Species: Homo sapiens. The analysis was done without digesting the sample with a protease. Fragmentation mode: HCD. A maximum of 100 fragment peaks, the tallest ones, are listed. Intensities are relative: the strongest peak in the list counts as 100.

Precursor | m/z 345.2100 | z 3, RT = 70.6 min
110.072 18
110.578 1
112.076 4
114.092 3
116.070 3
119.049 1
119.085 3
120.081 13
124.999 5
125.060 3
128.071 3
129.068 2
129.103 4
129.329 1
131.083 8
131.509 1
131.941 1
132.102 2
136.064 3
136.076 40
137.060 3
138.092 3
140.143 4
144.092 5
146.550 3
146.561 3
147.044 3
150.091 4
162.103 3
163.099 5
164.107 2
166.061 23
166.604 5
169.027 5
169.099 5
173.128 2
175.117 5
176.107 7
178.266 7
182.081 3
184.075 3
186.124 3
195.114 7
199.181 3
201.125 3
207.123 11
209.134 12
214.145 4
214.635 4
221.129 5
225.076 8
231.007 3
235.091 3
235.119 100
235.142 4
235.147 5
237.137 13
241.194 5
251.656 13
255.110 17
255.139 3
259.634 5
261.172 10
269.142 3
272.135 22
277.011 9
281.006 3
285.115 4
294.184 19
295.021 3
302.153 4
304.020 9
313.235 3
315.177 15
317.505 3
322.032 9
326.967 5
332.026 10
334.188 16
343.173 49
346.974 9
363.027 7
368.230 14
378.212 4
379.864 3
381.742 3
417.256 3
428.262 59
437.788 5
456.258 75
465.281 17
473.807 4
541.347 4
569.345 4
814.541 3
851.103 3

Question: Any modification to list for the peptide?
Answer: No, there is none to report.

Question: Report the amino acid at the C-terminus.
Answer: L/I, that is, leucine or isoleucine.

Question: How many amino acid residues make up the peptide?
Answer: Number of residues: 9.

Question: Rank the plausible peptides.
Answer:
  DRALLPHVL | 99%

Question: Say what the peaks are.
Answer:
| m/z | ion |
|---|---|
| 132.102 | y1 |
| 368.230 | y3 |
| 465.281 | y4 |
| 381.742 | y7 2+ |
| 272.135 | b2 |
| 343.173 | b3 |
| 456.258 | b4 |
| 569.345 | b5 |
| 114.092 | y1-H2O |
| 255.110 | b2-NH3 |
| 315.177 | a3 |
| 428.262 | a4 |
| 541.347 | a5 |
| 334.188 | internal-PHV |
| 110.072 | H immonium |

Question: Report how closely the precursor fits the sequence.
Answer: The error is +0.2 ppm, given a calculated m/z of 345.2099.

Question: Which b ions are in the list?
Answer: b2, b3, b4 and b5.

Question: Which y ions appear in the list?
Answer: y1, y3, y4 and y7.